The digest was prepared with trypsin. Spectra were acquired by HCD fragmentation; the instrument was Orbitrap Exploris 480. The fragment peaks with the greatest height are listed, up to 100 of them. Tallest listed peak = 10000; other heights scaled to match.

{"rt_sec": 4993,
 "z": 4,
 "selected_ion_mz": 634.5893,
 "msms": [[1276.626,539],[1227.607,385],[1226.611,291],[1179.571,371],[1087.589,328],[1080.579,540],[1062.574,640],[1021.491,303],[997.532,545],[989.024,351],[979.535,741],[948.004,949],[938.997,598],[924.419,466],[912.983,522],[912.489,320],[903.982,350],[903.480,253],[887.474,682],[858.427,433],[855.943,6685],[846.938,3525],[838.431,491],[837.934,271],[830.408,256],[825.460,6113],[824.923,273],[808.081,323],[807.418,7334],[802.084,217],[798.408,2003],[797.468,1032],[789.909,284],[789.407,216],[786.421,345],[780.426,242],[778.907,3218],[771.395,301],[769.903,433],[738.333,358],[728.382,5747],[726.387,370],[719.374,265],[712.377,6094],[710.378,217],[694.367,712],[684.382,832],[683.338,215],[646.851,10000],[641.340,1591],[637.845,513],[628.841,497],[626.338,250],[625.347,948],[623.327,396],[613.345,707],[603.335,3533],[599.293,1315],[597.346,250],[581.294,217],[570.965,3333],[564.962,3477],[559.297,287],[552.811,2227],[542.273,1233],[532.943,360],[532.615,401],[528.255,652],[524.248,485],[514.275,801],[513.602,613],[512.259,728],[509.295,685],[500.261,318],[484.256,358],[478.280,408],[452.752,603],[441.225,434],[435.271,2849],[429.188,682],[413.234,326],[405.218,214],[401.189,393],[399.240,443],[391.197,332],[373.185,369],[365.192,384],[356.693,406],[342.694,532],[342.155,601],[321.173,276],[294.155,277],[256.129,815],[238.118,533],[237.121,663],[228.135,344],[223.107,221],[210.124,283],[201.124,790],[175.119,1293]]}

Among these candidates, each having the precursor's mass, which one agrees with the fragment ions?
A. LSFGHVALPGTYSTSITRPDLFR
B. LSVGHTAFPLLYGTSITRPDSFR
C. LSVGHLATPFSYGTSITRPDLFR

Candidate A, LSFGHVALPGTYSTSITRPDLFR. Ion types: b and y; matched: 26 for A, 4 for B and 8 for C.

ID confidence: very high
Peak annotations: 175.119: y1, 201.124: b2, 238.118: internal PGT-H2O, 256.129: internal PGT, 294.155: internal GHV, 321.173: b6++, 342.155: internal FGH, 356.693: b7++, 365.192: internal GHVA, 413.234: b8++, 429.188: internal SFGH, 435.271: y3, 441.225: internal FGHV, 452.752: y7++, 509.295: y8++, 514.275: a5, 542.273: b5, 552.811: y9++, 570.965: y15+++, 603.335: y10++, 613.345: a6, 623.327: b6-H2O, 637.845: y11-H2O++, 641.340: b6, 646.851: y11++, 684.382: a7, 694.367: b7-H2O, 712.377: b7, 719.374: y12-H2O++, 728.382: y12++, 769.903: y13-H2O++, 778.907: y13++, 786.421: y6-NH3, 797.468: a8, 798.408: y14-H2O++, 807.418: y14++, 808.081: y22+++, 825.460: b8, 846.938: y15-H2O++, 855.943: y15++, 887.474: y7-NH3, 903.480: y16-H2O++, 903.982: y16-H2O++ isotope, 912.489: y16++, 912.983: y16++ isotope, 938.997: y17-H2O++, 948.004: y17++, 979.535: b10, 989.024: y18-NH3++, 997.532: y18++, 1062.574: b11-H2O, 1080.579: b11, 1087.589: y9-NH3